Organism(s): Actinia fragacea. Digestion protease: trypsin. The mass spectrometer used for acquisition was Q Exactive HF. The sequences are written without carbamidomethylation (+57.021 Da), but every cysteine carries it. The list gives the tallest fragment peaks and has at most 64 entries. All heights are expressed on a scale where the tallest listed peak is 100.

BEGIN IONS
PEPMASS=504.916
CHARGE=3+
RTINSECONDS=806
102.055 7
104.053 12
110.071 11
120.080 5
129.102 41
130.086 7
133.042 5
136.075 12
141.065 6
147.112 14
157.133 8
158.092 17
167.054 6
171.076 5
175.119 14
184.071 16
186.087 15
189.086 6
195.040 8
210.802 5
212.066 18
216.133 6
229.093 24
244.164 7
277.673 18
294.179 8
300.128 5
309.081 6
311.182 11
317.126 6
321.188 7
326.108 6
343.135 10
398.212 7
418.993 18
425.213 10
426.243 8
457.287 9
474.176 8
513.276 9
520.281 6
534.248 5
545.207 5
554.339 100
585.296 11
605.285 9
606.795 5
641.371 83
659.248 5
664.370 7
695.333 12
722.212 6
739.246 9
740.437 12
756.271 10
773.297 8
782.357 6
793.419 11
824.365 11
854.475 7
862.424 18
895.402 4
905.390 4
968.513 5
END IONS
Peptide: NNNMANNVSPGRPK (secure, 99%)
Modified residues: none; Chemical formula: C60H101N23O21S; Monoisotopic mass: 1511.7263 Da; Cleavages seen: 11 of 13; Protein match: FERM domain-containing protein 5-like (LOC116294208, A0A6P8HMN5); Position in protein: 426-439; Neutral mass: 1511.726 Da; Stretches of unproven order: G11-R12
Fragment matches: 147.112 is y1 | 244.164 is y2 | 457.287 is y4 | 554.339 is y5 | 277.673 is y5²⁺ | 641.371 is y6 | 321.188 is y6²⁺ | 740.437 is y7 | 854.475 is y8 | 968.513 is y9 | 520.281 is y10²⁺ | 229.093 is b2 | 343.135 is b3 | 474.176 is b4 | 545.207 is b5 | 659.248 is b6 | 773.297 is b7 | 129.102 is y1-H2O | 130.086 is y1-NH3 | 212.066 is b2-NH3 | 326.108 is b3-NH3 | 756.271 is b7-NH3 | 158.092 is internal-AN-CO | 186.087 is internal-AN | 300.128 is internal-ANN | 311.182 is internal-PGR | 317.126 is internal-NMA | 398.212 is internal-SPGR | 104.053 is M immonium